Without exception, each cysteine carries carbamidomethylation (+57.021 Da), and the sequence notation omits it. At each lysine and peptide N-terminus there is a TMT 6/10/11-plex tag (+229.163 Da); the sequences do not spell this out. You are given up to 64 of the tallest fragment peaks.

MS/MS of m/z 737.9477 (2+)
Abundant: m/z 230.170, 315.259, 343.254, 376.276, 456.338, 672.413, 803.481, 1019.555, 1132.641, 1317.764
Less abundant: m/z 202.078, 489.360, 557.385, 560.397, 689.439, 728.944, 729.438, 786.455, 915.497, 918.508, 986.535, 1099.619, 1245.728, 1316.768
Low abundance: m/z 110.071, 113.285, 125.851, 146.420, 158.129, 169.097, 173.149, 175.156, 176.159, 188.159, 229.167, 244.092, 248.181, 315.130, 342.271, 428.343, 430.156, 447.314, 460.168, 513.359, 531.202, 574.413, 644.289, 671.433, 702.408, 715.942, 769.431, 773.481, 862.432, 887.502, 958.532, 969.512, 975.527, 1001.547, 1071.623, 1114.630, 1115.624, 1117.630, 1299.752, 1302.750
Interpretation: IITDNEAIK - near certain
Mods: only the fixed ones; Formula: C60[13C]8H117N13[15N]2O20; Calculated monoisotopic mass: 1473.8808 Da; Bonds covered: 8 of 8; From protein: Spore protein YkvP/CgeB glycosyl transferase-like domain-containing protein (EU348_01750, A0A411DHW5); Position in protein: 264-272; Measured neutral mass: 1473.881 Da; Residues whose order the peaks leave open: none
Ion assignments:
230.170 → tag ion
343.254 → b1+
376.276 → y1+
672.413 → b4+
1132.641 → y8+
803.481 → y5+
315.259 → a1+
1019.555 → y7+
456.338 → b2+
986.535 → b7+
560.397 → y3+
915.497 → b6+
489.360 → y2+
1099.619 → b8+
729.438 → parent-NH3++
918.508 → y6+
728.944 → parent-H2O++
786.455 → b5+
557.385 → b3+
689.439 → y4+
887.502 → a6+
428.343 → a2+
1071.623 → a8+
671.433 → y4-H2O+
1001.547 → y7-H2O+
769.431 → b5-NH3+
315.130 → NEA internal
1115.624 → y8-NH3+
460.168 → TDNE internal
969.512 → b7-NH3+
244.092 → NE internal
1114.630 → y8-H2O+
430.156 → DNEA internal

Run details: Biological source: Chryseobacterium sp. P567. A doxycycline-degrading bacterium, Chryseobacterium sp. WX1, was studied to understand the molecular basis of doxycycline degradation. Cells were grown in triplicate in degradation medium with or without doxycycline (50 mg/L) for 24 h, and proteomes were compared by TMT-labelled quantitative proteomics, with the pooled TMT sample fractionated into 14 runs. Experimental condition: strain: WX1; material: cells; time: 24 h; medium: doxycycline degradation medium. Enzyme used for proteolysis: trypsin. The spectra come from Orbitrap Exploris 480, and fragmentation was by HCD.